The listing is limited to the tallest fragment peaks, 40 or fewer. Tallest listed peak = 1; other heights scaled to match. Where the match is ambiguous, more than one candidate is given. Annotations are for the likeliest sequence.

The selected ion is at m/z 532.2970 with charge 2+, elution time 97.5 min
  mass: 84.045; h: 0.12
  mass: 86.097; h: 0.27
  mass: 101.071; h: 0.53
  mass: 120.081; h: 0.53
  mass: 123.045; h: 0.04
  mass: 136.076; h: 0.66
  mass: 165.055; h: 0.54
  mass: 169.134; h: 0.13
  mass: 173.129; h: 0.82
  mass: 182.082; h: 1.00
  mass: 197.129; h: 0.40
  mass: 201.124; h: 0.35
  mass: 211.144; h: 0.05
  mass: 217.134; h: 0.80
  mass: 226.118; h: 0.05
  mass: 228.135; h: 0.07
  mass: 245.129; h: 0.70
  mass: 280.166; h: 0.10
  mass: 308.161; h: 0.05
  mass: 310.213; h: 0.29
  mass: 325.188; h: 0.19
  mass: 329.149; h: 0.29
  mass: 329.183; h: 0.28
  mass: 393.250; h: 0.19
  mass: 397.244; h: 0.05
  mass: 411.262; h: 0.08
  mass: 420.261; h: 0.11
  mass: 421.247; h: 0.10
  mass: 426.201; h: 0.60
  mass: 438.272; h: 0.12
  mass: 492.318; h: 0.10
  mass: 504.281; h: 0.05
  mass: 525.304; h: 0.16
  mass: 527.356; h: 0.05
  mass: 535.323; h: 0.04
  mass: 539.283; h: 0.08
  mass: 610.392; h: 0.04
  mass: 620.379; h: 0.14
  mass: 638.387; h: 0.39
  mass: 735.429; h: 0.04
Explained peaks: imm. Q-NH3 84.05 | imm. L/I 86.10 | imm. Q 101.07 | imm. F 120.08 | imm. Y 136.08 | internal-PV-CO 169.13 | a2 173.13 | y1 182.08 | internal-PV 197.13 | b2 201.12 | internal-LP 211.14 | internal-PF-CO 217.13 | internal-QP 226.12 | internal-VQ 228.14 | internal-PF 245.13 | internal-PVL 310.21 | internal-VQP 325.19 | y2 329.15 | b3 329.18 | y3 426.20 | internal-QPVL 438.27 | b5 525.30 | y4 539.28 | a6 610.39 | b6-H2O 620.38 | b6 638.39
Leading candidate: TVQPVLPFY, 0.99
Theoretical neutral mass: 1062.5750 Da
Mass error: +4.2 ppm
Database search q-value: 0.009
Taxon: Homo sapiens
Precursor neutral mass: 1062.579 Da

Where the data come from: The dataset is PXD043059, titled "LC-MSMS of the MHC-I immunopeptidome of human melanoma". The sample under study is from Homo sapiens. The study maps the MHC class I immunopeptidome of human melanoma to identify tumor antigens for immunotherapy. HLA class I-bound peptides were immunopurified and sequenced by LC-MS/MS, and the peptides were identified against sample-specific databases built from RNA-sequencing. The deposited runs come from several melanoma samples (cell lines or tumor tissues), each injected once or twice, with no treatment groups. Protease: none. For these measurements the instrument was orbitrap.